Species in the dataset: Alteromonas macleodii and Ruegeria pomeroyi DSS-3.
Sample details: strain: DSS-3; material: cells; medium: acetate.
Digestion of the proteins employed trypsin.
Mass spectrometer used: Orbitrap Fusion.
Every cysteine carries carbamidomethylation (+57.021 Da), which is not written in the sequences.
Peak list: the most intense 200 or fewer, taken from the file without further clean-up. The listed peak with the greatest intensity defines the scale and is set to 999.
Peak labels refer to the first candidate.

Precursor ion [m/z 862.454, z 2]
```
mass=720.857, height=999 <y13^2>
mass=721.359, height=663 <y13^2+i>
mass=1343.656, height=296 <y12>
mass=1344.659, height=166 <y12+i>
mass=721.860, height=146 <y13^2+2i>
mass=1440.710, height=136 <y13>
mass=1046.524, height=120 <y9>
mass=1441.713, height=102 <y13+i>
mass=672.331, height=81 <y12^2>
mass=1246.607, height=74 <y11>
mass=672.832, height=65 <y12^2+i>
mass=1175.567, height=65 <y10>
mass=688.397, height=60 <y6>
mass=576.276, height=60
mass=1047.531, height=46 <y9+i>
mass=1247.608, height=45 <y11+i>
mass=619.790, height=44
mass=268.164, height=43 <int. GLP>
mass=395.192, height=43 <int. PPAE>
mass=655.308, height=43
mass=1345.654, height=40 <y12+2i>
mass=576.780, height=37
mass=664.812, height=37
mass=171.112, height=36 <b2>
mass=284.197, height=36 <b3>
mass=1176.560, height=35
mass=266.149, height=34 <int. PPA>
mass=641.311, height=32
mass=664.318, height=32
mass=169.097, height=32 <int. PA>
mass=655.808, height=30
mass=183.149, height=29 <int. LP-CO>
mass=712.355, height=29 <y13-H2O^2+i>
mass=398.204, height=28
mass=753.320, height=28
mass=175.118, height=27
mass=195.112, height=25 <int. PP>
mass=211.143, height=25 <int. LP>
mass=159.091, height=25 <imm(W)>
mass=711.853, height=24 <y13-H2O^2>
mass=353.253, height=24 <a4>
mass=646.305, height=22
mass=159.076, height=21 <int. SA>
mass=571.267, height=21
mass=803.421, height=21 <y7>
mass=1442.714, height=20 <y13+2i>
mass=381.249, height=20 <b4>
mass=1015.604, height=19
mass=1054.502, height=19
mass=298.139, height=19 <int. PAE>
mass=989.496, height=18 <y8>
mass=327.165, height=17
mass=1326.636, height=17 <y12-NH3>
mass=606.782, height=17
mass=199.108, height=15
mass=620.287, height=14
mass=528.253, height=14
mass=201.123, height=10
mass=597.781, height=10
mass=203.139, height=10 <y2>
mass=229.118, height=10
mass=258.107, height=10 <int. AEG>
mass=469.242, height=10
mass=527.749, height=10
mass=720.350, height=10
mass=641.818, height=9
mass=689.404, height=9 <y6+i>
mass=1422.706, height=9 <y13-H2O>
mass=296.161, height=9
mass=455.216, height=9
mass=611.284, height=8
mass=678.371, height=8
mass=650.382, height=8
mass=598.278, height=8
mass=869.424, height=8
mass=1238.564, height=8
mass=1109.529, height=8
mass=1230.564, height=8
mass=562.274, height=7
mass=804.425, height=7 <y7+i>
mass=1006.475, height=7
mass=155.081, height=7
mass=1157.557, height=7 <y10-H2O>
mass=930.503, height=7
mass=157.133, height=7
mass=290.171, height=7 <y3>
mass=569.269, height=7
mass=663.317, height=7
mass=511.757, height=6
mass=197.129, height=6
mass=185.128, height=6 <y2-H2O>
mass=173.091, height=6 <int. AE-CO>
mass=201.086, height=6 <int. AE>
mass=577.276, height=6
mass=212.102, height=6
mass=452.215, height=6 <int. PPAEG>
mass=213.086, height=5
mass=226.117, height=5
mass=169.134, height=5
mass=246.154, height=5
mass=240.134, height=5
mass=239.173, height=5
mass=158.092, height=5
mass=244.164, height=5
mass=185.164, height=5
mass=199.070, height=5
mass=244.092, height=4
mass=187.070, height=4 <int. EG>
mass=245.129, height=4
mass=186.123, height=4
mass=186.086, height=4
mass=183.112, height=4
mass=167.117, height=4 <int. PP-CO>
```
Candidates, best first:
#1 LGLPPAEGWDRLESAL | almost certain
Calculated mass: 1722.8941 Da | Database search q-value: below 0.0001 | Source protein: threonine-phosphate decarboxylase (cobC, Q3V7J2) | Taxon: Ruegeria pomeroyi